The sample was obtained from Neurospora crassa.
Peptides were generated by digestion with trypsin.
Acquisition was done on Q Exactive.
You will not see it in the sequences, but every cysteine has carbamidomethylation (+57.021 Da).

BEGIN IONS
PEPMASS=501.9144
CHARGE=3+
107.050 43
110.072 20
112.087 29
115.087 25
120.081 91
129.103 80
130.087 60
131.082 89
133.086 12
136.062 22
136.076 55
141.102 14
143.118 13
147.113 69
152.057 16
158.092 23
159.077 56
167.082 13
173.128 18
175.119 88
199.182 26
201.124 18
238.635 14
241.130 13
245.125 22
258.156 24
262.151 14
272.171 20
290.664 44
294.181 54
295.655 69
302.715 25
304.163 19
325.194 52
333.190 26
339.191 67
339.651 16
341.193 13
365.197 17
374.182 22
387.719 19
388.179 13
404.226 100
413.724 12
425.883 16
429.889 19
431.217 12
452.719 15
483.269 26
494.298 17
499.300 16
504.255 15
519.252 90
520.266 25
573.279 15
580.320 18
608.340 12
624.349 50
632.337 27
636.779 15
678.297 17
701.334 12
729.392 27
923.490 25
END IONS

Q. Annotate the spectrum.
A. 175.119 y1 +R | 262.151 y2 +S | 333.190 y3 +A | 404.226 y4 +A | 519.252 y5 +D | 632.337 y6 +L | 729.392 y7 +P | 365.197 y7 2+ | 413.724 y8 2+ +P | 923.490 y9 +P | 159.077 b2 +SA | 678.297 b6 | 339.651 b6 2+ | 388.179 b7 2+ +P | 158.092 y1-NH3 | 245.125 y2-NH3 | 624.349 y12-H3PO4 2+ | 483.269 b5-H3PO4 | 580.320 b6-H3PO4 | 290.664 b6-H3PO4 2+ | 339.191 b7-H3PO4 2+ | 387.719 b8-H3PO4 2+ | 131.082 a2 | 112.087 immonium R-NH3

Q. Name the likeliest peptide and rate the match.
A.
- SAS(ph)VRPPPLDAASR (prob. 0.98)

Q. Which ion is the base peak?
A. The signal at m/z 404.226 corresponds to y4, namely the last 4 residues (AASR), charge 1+.